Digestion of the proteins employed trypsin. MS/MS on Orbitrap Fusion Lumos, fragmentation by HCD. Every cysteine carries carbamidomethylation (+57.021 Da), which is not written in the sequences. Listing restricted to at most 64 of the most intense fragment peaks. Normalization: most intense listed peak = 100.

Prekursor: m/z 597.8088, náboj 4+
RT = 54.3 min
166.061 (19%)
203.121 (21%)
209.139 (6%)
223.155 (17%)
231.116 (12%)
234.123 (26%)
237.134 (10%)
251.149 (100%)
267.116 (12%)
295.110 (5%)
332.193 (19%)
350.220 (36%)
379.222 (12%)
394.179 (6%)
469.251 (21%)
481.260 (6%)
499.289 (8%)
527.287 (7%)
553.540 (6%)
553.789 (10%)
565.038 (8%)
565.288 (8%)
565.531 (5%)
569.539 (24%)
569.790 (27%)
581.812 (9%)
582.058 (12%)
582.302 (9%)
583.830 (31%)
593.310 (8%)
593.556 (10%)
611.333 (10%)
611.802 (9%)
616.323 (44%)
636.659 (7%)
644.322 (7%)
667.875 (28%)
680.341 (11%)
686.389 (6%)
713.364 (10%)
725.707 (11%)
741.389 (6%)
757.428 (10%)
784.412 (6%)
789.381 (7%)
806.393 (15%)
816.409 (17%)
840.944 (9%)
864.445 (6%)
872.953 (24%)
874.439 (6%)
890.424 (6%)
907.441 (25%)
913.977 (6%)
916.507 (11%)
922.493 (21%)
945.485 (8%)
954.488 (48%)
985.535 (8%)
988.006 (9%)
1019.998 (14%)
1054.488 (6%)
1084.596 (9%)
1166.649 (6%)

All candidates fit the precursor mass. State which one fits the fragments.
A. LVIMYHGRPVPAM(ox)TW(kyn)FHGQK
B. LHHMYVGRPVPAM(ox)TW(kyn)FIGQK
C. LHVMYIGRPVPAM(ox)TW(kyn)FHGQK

C, namely LHVMYIGRPVPAM(ox)TW(kyn)FHGQK. How many b and y ions match? 11 for A, 3 for B and 22 for C.

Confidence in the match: 0.90
Peak identities: 203.121: VM-CO internal | 209.139: HV-CO internal | 223.155: a2 | 231.116: VM internal | 237.134: HV internal | 251.149: b2 | 267.116: MY-CO internal | 295.110: MY internal | 332.193: y3 | 350.220: b3 | 394.179: VMY internal | 469.251: y4 | 481.260: b4 | 569.539: y19⁴⁺ | 569.790: y19⁴⁺ 13C | 581.812: p-CH4SO⁴⁺ | 582.058: p-CH4SO⁴⁺ 13C | 582.302: y15³⁺ | 583.830: b10²⁺ | 593.310: p-H2O⁴⁺ | 593.556: p-NH3⁴⁺ | 616.323: y5 | 636.659: y16³⁺ | 644.322: b5 | 667.875: b12²⁺ | 680.341: y17³⁺ | 713.364: y18³⁺ | 741.389: b13²⁺ | 784.412: y14-CH4SO²⁺ | 806.393: y6 | 816.409: y14²⁺ | 864.445: y15-NH3²⁺ | 872.953: y15²⁺ | 890.424: y7-NH3 | 907.441: y7 | 945.485: y16-H2O²⁺ | 954.488: y16²⁺ | 988.006: y17-CH4SO²⁺ | 1019.998: y17²⁺ | 1054.488: y8 | 1166.649: b10